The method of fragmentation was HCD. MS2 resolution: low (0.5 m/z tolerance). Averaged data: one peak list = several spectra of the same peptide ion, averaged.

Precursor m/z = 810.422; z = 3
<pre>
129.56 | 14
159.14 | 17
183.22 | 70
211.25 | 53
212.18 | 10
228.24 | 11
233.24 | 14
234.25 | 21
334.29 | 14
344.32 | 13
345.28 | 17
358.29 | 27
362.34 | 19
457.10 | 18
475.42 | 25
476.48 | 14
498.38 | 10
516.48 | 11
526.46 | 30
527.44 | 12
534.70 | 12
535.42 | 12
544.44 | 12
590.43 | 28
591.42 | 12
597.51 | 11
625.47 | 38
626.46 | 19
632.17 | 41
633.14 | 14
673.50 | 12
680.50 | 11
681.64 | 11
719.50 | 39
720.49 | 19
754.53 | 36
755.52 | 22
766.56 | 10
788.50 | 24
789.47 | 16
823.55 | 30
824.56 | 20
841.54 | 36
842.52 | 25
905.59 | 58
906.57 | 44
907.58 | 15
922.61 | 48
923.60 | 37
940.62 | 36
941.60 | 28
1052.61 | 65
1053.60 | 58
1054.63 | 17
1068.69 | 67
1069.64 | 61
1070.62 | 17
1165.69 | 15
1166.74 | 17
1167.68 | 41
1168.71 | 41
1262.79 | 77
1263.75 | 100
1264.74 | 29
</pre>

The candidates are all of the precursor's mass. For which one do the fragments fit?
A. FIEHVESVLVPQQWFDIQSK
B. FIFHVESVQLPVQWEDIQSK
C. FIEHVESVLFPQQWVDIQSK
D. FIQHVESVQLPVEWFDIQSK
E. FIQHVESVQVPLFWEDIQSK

It is E, FIQHVESVQVPLFWEDIQSK. For the b and y ions, the match counts are 13 for A, 7 for B, 11 for C, 15 for D and 21 for E.

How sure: confident
Peak labels:
  234.25 y2+
  362.34 y3+
  475.42 y4+
  590.43 y5+
  719.50 y6+
  905.59 y7+
  1052.61 y8+
  1165.69 y9+
  1262.79 y10+
  632.17 y10++
  681.64 y11++
  526.46 b4+
  625.47 b5+
  754.53 b6+
  841.54 b7+
  940.62 b8+
  1068.69 b9+
  1167.68 b10+
  344.32 y3-H2O+
  345.28 y3-NH3+
  823.55 b7-H2O+
  922.61 b8-H2O+
  680.50 b12-H2O++
  233.24 a2+
  498.38 a4+
  597.51 a5+
  159.14 imm. W
  527.44 b4+ M+1
  591.42 y5+ M+1
  626.46 b5+ M+1
  720.49 y6+ M+1
  755.52 b6+ M+1
  842.52 b7+ M+1